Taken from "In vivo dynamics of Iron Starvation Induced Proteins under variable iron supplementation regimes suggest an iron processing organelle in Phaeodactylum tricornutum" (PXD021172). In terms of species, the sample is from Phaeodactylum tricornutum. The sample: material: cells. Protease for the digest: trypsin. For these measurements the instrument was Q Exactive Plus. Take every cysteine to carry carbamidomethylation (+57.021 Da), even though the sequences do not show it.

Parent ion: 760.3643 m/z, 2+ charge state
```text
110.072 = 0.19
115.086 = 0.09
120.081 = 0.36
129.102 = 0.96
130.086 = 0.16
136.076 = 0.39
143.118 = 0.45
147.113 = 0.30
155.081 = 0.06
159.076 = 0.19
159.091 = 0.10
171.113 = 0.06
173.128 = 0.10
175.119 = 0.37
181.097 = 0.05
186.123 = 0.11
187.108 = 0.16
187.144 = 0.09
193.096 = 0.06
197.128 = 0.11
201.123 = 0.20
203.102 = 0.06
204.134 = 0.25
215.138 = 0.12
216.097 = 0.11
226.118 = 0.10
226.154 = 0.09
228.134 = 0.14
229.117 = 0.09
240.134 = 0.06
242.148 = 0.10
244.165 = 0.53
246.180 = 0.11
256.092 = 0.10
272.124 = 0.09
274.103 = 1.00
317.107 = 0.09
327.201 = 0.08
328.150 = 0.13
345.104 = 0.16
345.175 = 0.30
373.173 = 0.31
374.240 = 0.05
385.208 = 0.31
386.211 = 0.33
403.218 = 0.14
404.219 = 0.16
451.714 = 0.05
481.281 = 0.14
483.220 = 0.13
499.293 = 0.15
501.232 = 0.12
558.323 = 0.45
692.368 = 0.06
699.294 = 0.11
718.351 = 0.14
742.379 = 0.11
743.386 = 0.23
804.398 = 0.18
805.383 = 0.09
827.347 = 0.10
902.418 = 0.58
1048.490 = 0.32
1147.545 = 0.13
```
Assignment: TGDVVGAW(ox)CPSGIGK
Chance of being right: 0.70
Measured neutral mass: 1518.714 Da
Fragment ions:
- 274.103: b3
- 129.102: y1-18
- 902.418: y8-18
- 558.323: y6
- 1048.490: y10
- 373.173: b4
- 345.175: a4
- 147.113: y1
- 204.134: y2
- 159.076: b2
- 187.108: y2-17
- 130.086: y1-17
- 718.351: y7
- 228.134: internal-VGA
- 1147.545: y11
- 186.123: y2-18
- 159.091: Imm-W
- 256.092: b3-18
- 272.124: internal-GDV
- 327.201: internal-VVGA
- 374.240: y4
- 451.714: y8-18^2